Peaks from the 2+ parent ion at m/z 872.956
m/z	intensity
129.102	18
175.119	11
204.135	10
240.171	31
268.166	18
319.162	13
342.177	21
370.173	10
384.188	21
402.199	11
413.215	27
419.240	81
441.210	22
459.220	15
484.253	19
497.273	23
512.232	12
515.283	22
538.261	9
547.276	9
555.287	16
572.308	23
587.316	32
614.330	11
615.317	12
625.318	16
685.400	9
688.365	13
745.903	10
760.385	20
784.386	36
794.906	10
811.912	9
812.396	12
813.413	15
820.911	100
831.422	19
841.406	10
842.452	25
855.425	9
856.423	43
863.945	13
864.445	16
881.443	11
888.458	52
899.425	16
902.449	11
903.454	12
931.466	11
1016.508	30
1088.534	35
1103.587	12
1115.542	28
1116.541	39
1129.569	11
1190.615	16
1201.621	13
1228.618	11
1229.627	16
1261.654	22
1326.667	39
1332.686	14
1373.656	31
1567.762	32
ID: (+57.02)-VGQAAASSKPGSIDPFR, uncertain, 60%
Peak assignments: 129.102 = a1, 175.119 = y1, 342.177 = b3, 413.215 = b4, 419.240 = y3, 484.253 = b5, 538.261 = b6-NH3, 555.287 = b6, 794.906 = y16^2+, 863.945 = p-H2O^2+, 864.445 = p-NH3^2+, 888.458 = y8, 1103.587 = y10, 1190.615 = y11, 1261.654 = y12, 1326.667 = b14, 1332.686 = y13

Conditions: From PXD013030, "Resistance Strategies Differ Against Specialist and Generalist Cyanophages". Sample details: organism: Synechococcus; treatment: cyanophage infection. Proteolysis: trypsin. MS instrument: Q Exactive | fragmentation: HCD.